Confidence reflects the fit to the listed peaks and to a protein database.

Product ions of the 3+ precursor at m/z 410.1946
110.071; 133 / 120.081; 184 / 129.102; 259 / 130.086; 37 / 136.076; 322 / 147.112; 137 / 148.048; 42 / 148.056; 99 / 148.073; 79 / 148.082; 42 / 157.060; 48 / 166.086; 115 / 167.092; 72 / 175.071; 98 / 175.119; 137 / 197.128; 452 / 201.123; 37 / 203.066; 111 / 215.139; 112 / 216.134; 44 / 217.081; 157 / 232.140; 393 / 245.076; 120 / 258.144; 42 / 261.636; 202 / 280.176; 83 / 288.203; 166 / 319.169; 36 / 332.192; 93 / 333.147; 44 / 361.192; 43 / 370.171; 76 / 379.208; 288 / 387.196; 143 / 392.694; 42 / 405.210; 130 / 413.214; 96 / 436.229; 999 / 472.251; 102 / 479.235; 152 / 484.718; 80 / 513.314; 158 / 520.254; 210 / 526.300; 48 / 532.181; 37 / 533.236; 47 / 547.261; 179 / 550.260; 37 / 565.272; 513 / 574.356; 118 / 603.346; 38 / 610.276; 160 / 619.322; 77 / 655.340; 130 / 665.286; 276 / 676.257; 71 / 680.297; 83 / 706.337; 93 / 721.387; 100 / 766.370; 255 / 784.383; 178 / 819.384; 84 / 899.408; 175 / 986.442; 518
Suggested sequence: ELSDEELHEK (confidence 0.99)
Mods: none
Molecular formula: C51H81N13O22
Precursor mass error: +0.0 ppm
Intensity explained: 24%
Bonds covered: 7 of 9
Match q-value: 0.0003
Source protein: Interferon-induced very large GTPase 1 (Gvin1, Q80SU7)
Location: 1885-1894
Organism: Mus musculus
Precursor neutral mass: 1227.562 Da
Identified fragments: 147.112 = y1, 413.214 = y3, 526.300 = y4, 655.340 = y5, 784.383 = y6, 392.694 = y6++, 899.408 = y7, 986.442 = y8, 129.102 = y1-H2O, 130.086 = y1-NH3, 258.144 = y2-H2O, 319.169 = y5-H2O++, 766.370 = y6-H2O, 484.718 = y8-H2O++, 215.139 = a2, 110.071 = imm. H

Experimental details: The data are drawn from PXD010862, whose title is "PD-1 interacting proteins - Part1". Sample organism: Mus musculus. Sample details: material: CD4+ effector T cells; extract: Strep-Tactin affinity purification of PD-1 complexes. Digestion was done with trypsin. The data come from Orbitrap Fusion Lumos. Fragment m/z values are singly charged equivalents where a charge could be assigned, and as recorded otherwise.